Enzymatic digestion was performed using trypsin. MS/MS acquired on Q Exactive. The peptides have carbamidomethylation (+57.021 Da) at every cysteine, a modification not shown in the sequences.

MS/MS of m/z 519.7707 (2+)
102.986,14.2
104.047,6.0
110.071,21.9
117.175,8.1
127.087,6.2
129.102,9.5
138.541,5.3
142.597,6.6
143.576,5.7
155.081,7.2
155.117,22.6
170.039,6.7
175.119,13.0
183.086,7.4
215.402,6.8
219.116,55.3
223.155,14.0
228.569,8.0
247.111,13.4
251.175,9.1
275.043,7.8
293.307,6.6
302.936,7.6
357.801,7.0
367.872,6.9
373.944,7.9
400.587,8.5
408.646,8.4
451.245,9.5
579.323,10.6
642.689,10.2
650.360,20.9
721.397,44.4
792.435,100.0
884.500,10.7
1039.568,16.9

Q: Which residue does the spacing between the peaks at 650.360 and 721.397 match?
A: Gap of 71.037 observed, consistent with residue mass 71.037 for alanine (A).

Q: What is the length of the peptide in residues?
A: Residue count: 9.

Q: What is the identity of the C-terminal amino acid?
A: Arginine (R).

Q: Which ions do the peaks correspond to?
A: {"y1": 175.12, "y4": 579.32, "y5": 650.36, "y6": 721.40, "y7": 792.44, "b2": 247.11, "a2": 219.12}

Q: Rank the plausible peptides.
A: M(ox)VAAAK(ac)YAR
Match probability: 0.99

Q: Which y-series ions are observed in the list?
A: y1, y4, y5, y6 and y7.

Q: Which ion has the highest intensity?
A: The annotation at m/z 792.435 is y7, which stands for the last 7 residues (AAAKYAR), charge 1+.

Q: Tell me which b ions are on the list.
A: b2.